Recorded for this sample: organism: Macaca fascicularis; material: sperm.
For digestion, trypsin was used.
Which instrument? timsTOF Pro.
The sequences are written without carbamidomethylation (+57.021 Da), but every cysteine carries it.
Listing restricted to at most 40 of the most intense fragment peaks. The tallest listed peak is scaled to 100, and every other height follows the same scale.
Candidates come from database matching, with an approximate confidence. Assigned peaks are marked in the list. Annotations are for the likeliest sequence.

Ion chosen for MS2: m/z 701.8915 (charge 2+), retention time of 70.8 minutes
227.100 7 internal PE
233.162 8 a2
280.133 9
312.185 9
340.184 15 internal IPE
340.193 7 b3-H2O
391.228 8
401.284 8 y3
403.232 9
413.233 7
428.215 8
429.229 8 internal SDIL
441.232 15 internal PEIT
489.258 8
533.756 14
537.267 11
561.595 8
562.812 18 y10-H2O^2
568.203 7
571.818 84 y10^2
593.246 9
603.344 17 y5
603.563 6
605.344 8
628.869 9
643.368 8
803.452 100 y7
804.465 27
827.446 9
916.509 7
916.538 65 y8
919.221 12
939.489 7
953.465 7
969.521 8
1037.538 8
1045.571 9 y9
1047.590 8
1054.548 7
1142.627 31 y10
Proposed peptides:
1. FIPEITVSDILR: 99%
Formula: C65H107N15O19; Monoisotopic mass: 1401.7868 Da; Error: -13.0 ppm; Intensity explained: 62%; Order not shown by the fragments: F1-I2, T6-V7, S8-D9, I10-R12